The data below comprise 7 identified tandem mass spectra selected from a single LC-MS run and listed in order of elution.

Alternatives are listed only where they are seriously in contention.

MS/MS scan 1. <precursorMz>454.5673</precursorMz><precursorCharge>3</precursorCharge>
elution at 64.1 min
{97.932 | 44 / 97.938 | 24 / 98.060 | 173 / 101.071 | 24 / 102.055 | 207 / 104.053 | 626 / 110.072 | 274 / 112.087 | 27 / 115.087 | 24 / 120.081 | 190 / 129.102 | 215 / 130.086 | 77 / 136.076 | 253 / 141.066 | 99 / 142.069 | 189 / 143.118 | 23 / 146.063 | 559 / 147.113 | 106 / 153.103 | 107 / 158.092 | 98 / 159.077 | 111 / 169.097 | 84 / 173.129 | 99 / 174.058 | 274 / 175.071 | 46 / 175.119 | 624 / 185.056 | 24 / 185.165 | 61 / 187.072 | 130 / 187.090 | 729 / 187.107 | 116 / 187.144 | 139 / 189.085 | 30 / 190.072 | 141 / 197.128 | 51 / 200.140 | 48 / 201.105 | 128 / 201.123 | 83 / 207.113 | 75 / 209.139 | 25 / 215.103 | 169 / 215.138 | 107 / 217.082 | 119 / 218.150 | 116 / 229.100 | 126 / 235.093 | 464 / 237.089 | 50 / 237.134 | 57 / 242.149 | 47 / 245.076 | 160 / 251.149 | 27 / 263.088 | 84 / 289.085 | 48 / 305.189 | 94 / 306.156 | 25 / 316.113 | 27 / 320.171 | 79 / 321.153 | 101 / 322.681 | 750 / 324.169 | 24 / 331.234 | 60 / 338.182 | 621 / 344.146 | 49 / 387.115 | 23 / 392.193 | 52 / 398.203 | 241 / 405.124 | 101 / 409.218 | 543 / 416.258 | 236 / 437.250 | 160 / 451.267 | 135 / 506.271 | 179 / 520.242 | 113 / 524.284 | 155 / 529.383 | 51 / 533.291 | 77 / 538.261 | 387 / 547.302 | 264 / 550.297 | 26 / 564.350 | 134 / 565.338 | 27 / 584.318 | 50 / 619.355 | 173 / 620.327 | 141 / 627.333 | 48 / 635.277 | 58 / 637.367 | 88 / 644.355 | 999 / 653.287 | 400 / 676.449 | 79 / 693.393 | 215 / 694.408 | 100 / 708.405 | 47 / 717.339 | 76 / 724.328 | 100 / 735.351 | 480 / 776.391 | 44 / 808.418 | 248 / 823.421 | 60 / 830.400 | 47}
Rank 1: SLHVSLADEAYR isolated at M+1
Conf.: 0.99
Next best: none close
Fragment assignments: 175.119 (y(1)); 409.218 (y(3)); 538.261 (y(4)); 653.287 (y(5)); 724.328 (y(6)); 201.123 (b(2)); 338.182 (b(3)); 437.250 (b(4)); 524.284 (b(5)); 637.367 (b(6)); 708.405 (b(7)); 823.421 (b(8)); 158.092 (y(1)-NH3); 321.153 (y(2)-NH3); 392.193 (y(3)-NH3); 635.277 (y(5)-H2O); 320.171 (b(3)-H2O); 506.271 (b(5)-H2O); 619.355 (b(6)-H2O); 173.129 (a(2)); 306.156 (internal-HVS-H2O); 316.113 (internal-ADE); 324.169 (internal-HVS); 102.055 (imm E); 110.072 (imm H); 112.087 (imm R-NH3); 136.076 (imm Y)

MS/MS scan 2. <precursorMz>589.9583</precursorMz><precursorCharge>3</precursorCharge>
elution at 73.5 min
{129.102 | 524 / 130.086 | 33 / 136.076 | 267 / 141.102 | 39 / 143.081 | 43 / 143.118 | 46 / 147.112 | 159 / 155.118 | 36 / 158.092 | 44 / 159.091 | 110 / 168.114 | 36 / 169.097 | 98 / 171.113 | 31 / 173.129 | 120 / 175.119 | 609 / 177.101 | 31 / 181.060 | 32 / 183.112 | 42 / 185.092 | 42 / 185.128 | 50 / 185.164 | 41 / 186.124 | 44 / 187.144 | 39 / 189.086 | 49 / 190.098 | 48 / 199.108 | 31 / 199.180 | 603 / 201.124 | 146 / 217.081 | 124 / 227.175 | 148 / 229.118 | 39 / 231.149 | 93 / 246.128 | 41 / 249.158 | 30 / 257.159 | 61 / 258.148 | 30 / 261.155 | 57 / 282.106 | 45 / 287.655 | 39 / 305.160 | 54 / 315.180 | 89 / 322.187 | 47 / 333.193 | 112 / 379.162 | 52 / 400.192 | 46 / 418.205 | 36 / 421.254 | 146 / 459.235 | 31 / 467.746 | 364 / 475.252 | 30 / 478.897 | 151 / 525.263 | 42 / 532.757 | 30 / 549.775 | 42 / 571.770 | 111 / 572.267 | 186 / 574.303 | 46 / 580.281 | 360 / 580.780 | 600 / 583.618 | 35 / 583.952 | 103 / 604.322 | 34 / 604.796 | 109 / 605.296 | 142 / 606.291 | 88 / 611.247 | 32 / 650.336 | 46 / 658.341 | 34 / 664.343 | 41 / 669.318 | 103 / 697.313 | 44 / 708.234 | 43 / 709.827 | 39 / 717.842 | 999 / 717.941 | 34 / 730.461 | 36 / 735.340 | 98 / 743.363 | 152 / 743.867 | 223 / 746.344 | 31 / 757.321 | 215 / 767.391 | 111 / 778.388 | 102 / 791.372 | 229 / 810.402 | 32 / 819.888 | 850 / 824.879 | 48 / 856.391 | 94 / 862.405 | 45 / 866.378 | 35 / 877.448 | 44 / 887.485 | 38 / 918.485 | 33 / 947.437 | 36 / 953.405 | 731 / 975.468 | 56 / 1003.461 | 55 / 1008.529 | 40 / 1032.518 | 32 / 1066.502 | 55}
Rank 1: KGFPEMLFQDRNER isolated at M+1
Conf.: 0.99
Next best: none close
Fragment assignments: 175.119 (y(1)); 418.205 (y(3)); 574.303 (y(4)); 287.655 (y(4)++); 604.796 (y(9)++); 669.318 (y(10)++); 717.842 (y(11)++); 478.897 (y(11)+++); 791.372 (y(12)++); 819.888 (y(13)++); 186.124 (b(2)); 333.193 (b(3)); 158.092 (y(1)-NH3); 400.192 (y(3)-H2O); 947.437 (y(7)-NH3); 168.114 (b(2)-H2O); 169.097 (b(2)-NH3); 315.180 (b(3)-H2O); 583.618 (precursor-H2O+++); 583.952 (precursor-NH3+++); 605.296 (y(9)++ 13C)

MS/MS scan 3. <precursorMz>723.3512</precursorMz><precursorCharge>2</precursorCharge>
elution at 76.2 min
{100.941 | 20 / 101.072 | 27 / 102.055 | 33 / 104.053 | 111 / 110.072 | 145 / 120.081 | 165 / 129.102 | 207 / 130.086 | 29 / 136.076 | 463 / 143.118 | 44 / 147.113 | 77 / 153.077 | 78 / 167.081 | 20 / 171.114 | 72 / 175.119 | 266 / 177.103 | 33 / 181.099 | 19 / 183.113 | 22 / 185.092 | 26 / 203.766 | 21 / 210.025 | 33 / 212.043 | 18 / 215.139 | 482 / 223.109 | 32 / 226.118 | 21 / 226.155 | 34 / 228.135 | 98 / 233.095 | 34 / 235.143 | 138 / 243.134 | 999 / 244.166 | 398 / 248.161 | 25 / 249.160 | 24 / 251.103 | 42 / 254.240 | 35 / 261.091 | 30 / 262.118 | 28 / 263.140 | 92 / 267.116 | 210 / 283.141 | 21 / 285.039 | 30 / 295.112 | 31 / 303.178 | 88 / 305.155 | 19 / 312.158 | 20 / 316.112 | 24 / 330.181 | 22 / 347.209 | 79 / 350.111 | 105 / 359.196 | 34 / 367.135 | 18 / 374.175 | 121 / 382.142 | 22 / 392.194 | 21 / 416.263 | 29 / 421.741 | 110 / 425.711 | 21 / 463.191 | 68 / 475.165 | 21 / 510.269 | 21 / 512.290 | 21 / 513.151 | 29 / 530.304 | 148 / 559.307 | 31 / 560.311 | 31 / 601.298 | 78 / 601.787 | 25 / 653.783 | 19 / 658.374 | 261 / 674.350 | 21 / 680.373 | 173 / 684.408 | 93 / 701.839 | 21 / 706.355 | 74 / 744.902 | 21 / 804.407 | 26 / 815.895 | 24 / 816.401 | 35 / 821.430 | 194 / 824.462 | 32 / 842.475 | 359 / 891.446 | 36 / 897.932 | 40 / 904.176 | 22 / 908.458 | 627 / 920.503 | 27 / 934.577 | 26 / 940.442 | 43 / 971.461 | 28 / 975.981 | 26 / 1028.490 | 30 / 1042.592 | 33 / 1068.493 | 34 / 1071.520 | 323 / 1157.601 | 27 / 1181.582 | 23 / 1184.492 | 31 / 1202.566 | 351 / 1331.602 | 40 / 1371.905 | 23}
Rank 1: IEMYSYQNLQR isolated at M+1
Conf.: 0.99
Next best: none close
Fragment assignments: 175.119 (y(1)); 303.178 (y(2)); 416.263 (y(3)); 530.304 (y(4)); 658.374 (y(5)); 821.430 (y(6)); 908.458 (y(7)); 1071.520 (y(8)); 1202.566 (y(9)); 601.787 (y(9)++); 1331.602 (y(10)); 243.134 (b(2)); 374.175 (b(3)); 804.407 (y(6)-NH3); 891.446 (y(7)-NH3); 215.139 (a(2)); 223.109 (internal-YS-CO); 228.135 (internal-NL); 233.095 (internal-EM-CO); 251.103 (internal-YS); 261.091 (internal-EM); 267.116 (internal-MY-CO); 295.112 (internal-MY); 382.142 (internal-MYS); 101.072 (imm Q); 102.055 (imm E); 104.053 (imm M); 136.076 (imm Y)

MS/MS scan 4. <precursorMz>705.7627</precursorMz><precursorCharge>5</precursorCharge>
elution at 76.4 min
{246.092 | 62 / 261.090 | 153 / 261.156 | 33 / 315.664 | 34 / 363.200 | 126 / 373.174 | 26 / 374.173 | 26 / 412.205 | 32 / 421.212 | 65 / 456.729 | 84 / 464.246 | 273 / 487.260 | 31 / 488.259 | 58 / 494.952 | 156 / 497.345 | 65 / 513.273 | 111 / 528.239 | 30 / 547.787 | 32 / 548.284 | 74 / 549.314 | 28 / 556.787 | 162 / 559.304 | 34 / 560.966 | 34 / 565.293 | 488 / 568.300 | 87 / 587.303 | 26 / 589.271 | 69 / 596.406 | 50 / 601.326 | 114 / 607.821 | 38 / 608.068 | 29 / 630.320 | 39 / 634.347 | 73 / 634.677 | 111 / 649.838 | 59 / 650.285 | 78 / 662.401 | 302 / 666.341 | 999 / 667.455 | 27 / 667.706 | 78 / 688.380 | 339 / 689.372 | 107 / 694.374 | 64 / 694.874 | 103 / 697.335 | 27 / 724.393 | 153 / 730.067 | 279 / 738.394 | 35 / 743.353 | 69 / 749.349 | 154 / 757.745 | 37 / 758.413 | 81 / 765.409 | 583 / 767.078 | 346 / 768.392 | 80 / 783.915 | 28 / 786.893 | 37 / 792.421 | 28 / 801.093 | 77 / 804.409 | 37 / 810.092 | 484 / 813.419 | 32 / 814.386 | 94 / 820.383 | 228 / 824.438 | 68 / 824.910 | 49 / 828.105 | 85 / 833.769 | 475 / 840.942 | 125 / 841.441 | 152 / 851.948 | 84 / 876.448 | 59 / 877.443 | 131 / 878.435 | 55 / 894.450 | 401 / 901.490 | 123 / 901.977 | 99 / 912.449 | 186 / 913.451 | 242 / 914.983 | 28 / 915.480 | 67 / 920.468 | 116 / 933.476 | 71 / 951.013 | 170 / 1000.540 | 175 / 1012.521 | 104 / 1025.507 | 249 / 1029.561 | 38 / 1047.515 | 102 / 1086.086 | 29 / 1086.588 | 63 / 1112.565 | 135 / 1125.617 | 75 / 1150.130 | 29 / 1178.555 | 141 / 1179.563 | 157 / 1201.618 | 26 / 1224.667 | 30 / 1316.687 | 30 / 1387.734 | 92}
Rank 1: TDRPVNSAALSPIKDHVVVGGGQEAMEVTTTSTR isolated at M+1
Conf.: 0.98
Next best: none close
Fragment assignments: 363.200 (y(3)); 464.246 (y(4)); 565.293 (y(5)); 666.341 (y(6)); 765.409 (y(7)); 894.450 (y(8)); 1025.507 (y(9)); 421.212 (b(8)++); 912.449 (b(9)); 456.729 (b(9)++); 513.273 (b(10)++); 1112.565 (b(11)); 556.787 (b(11)++); 851.948 (b(16)++); 568.300 (b(16)+++); 901.490 (b(17)++); 601.326 (b(17)+++); 951.013 (b(18)++); 634.347 (b(18)+++); 1000.540 (b(19)++); 1086.086 (b(22)++); 724.393 (b(22)+++); 1150.130 (b(23)++); 767.078 (b(23)+++); 810.092 (b(24)+++); 833.769 (b(25)+++); 877.443 (b(26)+++); 920.468 (b(27)+++); 876.448 (y(8)-H2O); 412.205 (b(8)-H2O++); 547.787 (b(11)-H2O++); 548.284 (b(11)-NH3++); 261.090 (internal-ME); 634.677 (b(18)+++ 13C); 913.451 (b(9) 13C); 1086.588 (b(22)++ 13C)

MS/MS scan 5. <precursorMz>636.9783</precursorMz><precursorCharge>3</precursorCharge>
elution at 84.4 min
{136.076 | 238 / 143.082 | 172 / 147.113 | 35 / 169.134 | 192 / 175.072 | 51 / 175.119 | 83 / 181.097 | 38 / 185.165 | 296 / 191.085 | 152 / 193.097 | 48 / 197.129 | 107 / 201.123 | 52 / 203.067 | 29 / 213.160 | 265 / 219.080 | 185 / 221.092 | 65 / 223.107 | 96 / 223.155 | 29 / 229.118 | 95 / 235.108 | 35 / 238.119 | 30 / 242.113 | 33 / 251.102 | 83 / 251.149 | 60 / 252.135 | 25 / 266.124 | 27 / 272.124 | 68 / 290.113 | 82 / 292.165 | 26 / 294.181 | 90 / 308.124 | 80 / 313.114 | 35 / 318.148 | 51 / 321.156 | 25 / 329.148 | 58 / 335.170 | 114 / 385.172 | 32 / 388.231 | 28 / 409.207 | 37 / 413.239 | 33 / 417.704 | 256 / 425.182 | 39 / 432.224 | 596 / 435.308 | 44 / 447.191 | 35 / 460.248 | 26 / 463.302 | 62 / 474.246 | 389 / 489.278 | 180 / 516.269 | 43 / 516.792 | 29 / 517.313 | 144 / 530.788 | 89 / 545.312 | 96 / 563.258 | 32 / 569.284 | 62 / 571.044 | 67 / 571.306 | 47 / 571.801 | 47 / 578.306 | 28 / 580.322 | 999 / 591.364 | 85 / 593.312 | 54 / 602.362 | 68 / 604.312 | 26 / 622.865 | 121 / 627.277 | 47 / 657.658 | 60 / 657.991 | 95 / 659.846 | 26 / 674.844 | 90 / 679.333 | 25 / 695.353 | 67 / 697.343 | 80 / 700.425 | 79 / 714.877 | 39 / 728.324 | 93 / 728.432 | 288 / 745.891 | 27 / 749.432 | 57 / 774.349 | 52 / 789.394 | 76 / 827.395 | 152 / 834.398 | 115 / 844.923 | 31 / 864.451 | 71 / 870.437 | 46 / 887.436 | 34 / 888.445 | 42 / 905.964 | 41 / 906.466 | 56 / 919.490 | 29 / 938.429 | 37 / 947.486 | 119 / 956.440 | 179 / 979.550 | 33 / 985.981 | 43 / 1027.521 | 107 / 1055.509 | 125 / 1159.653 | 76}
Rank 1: DSQSTAYKYDFLTVNR isolated at M+1
Conf.: 0.90
Next best: none close
Fragment assignments: 175.119 (y(1)); 388.231 (y(3)); 489.278 (y(4)); 602.362 (y(5)); 749.432 (y(6)); 864.451 (y(7)); 1027.521 (y(8)); 578.306 (y(9)++); 659.846 (y(10)++); 695.353 (y(11)++); 745.891 (y(12)++); 789.394 (y(13)++); 203.067 (b(2)); 844.923 (y(14)-NH3++); 888.445 (y(15)-NH3++); 313.114 (b(3)-H2O); 175.072 (a(2)); 136.076 (imm Y)

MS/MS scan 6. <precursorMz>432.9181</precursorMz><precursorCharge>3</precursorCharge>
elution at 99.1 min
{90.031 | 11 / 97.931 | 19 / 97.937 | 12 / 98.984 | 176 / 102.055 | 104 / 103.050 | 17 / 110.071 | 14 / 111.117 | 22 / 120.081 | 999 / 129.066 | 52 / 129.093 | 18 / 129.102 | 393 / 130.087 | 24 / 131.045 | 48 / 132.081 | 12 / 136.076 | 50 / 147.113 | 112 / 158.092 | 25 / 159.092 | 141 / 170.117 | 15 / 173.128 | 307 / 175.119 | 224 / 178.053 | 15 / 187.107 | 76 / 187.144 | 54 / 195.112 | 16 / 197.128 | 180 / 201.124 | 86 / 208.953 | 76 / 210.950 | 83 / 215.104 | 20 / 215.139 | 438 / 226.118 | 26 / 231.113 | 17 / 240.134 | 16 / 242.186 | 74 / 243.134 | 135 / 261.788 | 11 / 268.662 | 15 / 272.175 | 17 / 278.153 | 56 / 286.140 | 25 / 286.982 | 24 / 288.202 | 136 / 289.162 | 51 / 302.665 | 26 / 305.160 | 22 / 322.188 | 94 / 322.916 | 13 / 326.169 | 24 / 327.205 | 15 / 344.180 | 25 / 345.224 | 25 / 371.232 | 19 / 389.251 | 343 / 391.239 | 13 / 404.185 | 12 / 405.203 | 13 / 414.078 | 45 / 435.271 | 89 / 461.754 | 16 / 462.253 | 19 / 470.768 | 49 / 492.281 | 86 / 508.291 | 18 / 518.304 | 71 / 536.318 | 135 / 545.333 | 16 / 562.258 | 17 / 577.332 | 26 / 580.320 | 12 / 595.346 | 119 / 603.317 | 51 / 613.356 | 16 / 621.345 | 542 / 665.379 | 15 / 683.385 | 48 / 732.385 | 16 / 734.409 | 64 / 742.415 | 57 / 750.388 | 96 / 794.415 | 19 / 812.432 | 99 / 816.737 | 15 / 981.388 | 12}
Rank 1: EILKEFFTLR isolated at M+1
Conf.: 0.99
Next best: none close
Fragment assignments: 175.119 (y(1)); 288.202 (y(2)); 389.251 (y(3)); 536.318 (y(4)); 268.662 (y(4)++); 683.385 (y(5)); 812.432 (y(6)); 470.768 (y(7)++); 243.134 (b(2)); 613.356 (b(5)); 158.092 (y(1)-NH3); 518.304 (y(4)-H2O); 665.379 (y(5)-H2O); 794.415 (y(6)-H2O); 461.754 (y(7)-H2O++); 462.253 (y(7)-NH3++); 595.346 (b(5)-H2O); 742.415 (b(6)-H2O); 102.055 (a(1)); 215.139 (a(2)); 242.186 (internal-LK); 120.081 (imm F)

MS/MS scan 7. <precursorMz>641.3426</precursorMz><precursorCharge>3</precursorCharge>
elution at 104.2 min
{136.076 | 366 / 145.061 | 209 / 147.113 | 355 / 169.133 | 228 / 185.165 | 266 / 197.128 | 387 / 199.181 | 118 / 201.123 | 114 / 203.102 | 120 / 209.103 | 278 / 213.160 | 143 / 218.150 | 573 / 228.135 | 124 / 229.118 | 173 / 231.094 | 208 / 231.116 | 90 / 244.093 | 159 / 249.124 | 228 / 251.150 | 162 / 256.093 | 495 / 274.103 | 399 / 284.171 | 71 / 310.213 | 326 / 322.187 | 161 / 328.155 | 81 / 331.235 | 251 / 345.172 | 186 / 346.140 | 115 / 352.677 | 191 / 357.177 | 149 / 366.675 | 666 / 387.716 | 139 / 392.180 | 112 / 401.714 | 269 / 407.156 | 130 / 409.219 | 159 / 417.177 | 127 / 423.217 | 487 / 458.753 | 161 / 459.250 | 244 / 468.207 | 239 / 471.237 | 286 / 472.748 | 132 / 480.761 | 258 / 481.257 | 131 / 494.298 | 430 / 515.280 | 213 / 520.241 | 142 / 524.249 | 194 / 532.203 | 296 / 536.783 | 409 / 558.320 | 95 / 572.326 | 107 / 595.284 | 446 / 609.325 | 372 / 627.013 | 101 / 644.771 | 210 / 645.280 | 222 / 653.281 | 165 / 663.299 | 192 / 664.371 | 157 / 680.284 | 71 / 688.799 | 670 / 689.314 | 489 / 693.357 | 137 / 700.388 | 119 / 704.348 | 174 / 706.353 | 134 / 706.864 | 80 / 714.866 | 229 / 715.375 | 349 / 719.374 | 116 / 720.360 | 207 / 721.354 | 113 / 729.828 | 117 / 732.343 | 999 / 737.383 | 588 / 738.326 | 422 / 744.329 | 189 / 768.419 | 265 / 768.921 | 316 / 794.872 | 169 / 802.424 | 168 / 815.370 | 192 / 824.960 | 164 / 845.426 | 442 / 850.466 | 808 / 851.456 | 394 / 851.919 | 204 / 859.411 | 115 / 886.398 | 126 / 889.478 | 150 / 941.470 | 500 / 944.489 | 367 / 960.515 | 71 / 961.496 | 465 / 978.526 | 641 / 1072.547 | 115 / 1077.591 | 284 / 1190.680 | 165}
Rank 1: [+43.0058]-TEIHAHLVQLQDYLAK
Conf.: 0.85
Next best: none close
Fragment assignments: 147.113 (y(1)); 218.150 (y(2)); 331.235 (y(3)); 494.298 (y(4)); 609.325 (y(5)); 737.383 (y(6)); 850.466 (y(7)); 978.526 (y(8)); 1077.591 (y(9)); 1190.680 (y(10)); 664.371 (y(11)++); 768.419 (y(13)++); 824.960 (y(14)++); 889.478 (y(15)++); 145.061 (b(1)); 274.103 (b(2)); 524.249 (b(4)); 595.284 (b(5)); 732.343 (b(6)); 366.675 (b(6)++); 845.426 (b(7)); 423.217 (b(7)++); 944.489 (b(8)); 472.748 (b(8)++); 1072.547 (b(9)); 536.783 (b(9)++); 714.866 (b(12)++); 201.123 (y(2)-NH3); 719.374 (y(6)-H2O); 720.360 (y(6)-NH3); 960.515 (y(8)-H2O); 961.496 (y(8)-NH3); 480.761 (y(8)-H2O++); 481.257 (y(8)-NH3++); 256.093 (b(2)-H2O); 706.353 (b(12)-NH3++); 704.348 (a(6)); 185.165 (internal-LV-CO); 209.103 (internal-HA); 213.160 (internal-LV); 228.135 (internal-VQ); 244.093 (internal-QD); 251.150 (internal-IH); 322.187 (internal-IHA); 357.177 (internal-LQD); 392.180 (internal-DYL); 407.156 (internal-QDY); 459.250 (internal-IHAH); 520.241 (internal-LQDY); 136.076 (imm Y); 768.921 (y(13)++ 13C)

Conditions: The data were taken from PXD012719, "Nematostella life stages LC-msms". The biological material was derived from Nematostella vectensis. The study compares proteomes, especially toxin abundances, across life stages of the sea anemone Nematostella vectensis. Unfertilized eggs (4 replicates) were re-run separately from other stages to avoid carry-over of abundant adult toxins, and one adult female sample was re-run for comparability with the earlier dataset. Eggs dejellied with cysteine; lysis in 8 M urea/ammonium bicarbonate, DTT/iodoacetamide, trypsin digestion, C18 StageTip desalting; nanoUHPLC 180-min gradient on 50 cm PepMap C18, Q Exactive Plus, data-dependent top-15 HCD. enzyme=trypsin. Fragment ions were generated by HCD.